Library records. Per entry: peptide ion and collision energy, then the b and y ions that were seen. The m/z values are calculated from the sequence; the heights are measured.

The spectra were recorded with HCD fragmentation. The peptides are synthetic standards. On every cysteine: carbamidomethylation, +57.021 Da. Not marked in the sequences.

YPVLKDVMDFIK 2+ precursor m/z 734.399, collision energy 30
147.113 26 y1
260.197 11 y2
261.123 31 b2
360.192 29 b3
407.265 17 y3
473.276 14 b4
498.265 3 y8²⁺
522.292 6 y4
531.270 6 b9²⁺
554.807 6 y9²⁺
601.371 6 b5
604.341 11 y10²⁺
604.805 9 b10²⁺
652.868 100 y11²⁺
716.398 6 b6
752.401 11 y6
815.466 6 b7
867.428 34 y7
946.507 3 b8
995.523 37 y8
1061.534 14 b9
1108.607 46 y9
1207.676 23 y10
1208.602 26 b10
1304.728 6 y11
1321.686 11 b11

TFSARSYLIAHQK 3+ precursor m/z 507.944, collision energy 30
147.113 24 y1
249.123 12 b2
275.171 6 y2
412.230 6 y3
483.267 12 y4
593.838 6 y10²⁺
596.352 9 y5
637.354 100 y11²⁺
710.888 15 y12²⁺
813.389 6 b7
926.473 6 b8

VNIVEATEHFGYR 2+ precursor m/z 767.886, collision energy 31
175.119 12 y1
214.119 100 b2
327.203 57 b3
395.204 11 y3
426.271 7 b4
455.214 2 y7²⁺
490.733 6 y8²⁺
542.272 11 y4
555.254 10 y9²⁺
604.788 23 y10²⁺
626.351 3 b6
661.330 14 y11²⁺
679.331 23 y5
718.352 8 y12²⁺
808.374 15 y6
856.441 1 b8
909.421 29 y7
980.458 47 y8
993.500 2 b9
1109.501 86 y9
1140.568 2 b10
1208.569 60 y10
1321.654 13 y11
1435.696 2 y12

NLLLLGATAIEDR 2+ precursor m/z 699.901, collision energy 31
175.119 12 y1
228.134 36 b2
290.146 6 y2
341.218 76 b3
419.188 4 y3
454.302 21 b4
532.273 5 y4
567.386 3 b5
603.310 8 y5
704.357 15 y6
775.394 15 y7
832.416 100 y8
945.500 70 y9
1058.584 52 y10
1171.668 19 y11

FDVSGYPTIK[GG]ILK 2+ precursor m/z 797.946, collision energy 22
147.113 3 y1
260.197 3 y2
263.103 13 b2
362.171 11 b3
373.281 3 y3
449.203 9 b4
463.805 3 y7²⁺
506.225 6 b5
545.337 2 y8²⁺
615.419 6 y4
617.364 11 y10²⁺
666.898 20 y11²⁺
669.288 29 b6
724.411 3 y12²⁺
724.893 2 b12²⁺
829.551 4 y6
926.603 100 y7
1089.667 11 y8
1146.688 23 y9
1222.610 2 b10
1233.720 25 y10
1332.789 3 y11
1335.694 2 b11
1448.778 2 b12

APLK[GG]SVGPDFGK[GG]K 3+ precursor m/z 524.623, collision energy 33
147.113 23 y1
169.097 65 b2
282.181 7 b3
384.224 5 b7²⁺
389.251 33 y2
403.214 100 y6²⁺
431.725 35 y7²⁺
446.272 78 y3
524.775 45 y9²⁺
593.341 97 y4
611.351 10 b5
645.844 24 y10²⁺
702.386 15 y11²⁺
708.367 88 y5
710.420 28 b6
750.912 10 y12²⁺
767.441 60 b7
805.420 63 y6
862.442 60 y7
961.510 10 y8
979.521 13 b9
1048.542 25 y9

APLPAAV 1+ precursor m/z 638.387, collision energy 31
169.097 45 b2
189.123 7 y2
260.160 6 y3
282.181 10 b3
357.213 100 y4
379.234 8 b4
450.271 8 b5
470.297 7 y5
521.308 8 b6
567.350 2 y6

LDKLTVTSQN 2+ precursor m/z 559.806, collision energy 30
133.061 100 y1
229.118 14 b2
261.119 29 y2
348.151 29 y3
470.297 29 b4
571.345 29 b5
670.413 29 b6
771.461 14 b7

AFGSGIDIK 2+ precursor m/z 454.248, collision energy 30
147.113 9 y1
219.113 17 b2
260.197 23 y2
276.134 3 b3
375.224 10 y3
418.729 3 y8²⁺
488.308 2 y4
545.329 9 y5
632.361 14 y6
689.383 100 y7
836.451 7 y8

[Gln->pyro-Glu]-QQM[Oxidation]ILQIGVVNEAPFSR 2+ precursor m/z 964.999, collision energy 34
175.119 10 y1
240.098 12 b2
387.133 100 b3
500.217 52 b4
506.272 24 y4
577.309 18 y5
613.301 18 b5
706.352 4 y6
820.395 19 y7
854.444 7 b7
919.463 17 y8
1018.532 7 y9
1075.553 64 y10
1188.637 26 y11
1316.696 19 y12
1429.780 11 y13

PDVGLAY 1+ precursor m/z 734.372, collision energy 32
182.081 5 y1
213.087 100 b2
253.118 12 y2
312.155 46 b3
366.202 1 y3
369.177 61 b4
423.224 1 y4
482.261 33 b5
522.292 3 y5
553.298 19 b6

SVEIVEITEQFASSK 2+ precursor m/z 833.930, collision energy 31
147.113 8 y1
187.108 56 b2
234.145 9 y2
316.150 100 b3
321.177 21 y3
392.214 15 y4
429.234 37 b4
528.303 13 b5
539.282 19 y5
657.345 7 b6
667.341 14 y6
796.384 22 y7
897.431 58 y8
1010.515 46 y9
1139.558 74 y10
1238.626 57 y11
1351.710 14 y12
1480.753 7 y13

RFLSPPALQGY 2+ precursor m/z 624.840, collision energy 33
182.081 38 y1
239.103 20 y2
301.176 13 b5²⁺
349.703 12 b6²⁺
367.161 10 y3
385.221 7 b7²⁺
417.261 6 b3
441.763 10 b8²⁺
504.293 39 b4
505.793 4 b9²⁺
534.303 13 b10²⁺
601.346 3 b5
745.388 18 y7
769.436 100 b7
882.520 59 b8
1010.578 21 b9
1067.600 8 b10

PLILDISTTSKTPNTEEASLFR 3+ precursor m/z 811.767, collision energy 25
175.119 5 y1
211.144 83 b2
322.187 3 y2
324.228 55 b3
435.271 2 y3
437.312 19 b4
522.303 5 y4
552.339 43 b5
582.288 36 y10²⁺
593.341 9 y5
632.812 12 y11²⁺
635.866 10 b12²⁺
665.423 16 b6
696.859 9 y12²⁺
722.383 12 y6
740.376 14 y13²⁺
752.455 7 b7
790.899 14 y14²⁺
841.423 31 y15²⁺
851.426 7 y7
853.503 3 b8
856.459 2 b16²⁺
884.939 90 y16²⁺
920.981 3 b17²⁺
941.481 52 y17²⁺
952.473 7 y8
954.551 2 b9
998.995 90 y18²⁺
1000.015 29 b19²⁺
1041.583 3 b10
1055.537 100 y19²⁺
1056.557 38 b20²⁺
1066.516 5 y9
1112.079 86 y20²⁺
1163.569 67 y10
1168.621 17 y21²⁺
1264.617 21 y11
1270.725 10 b12
1392.712 3 y12
1479.744 3 y13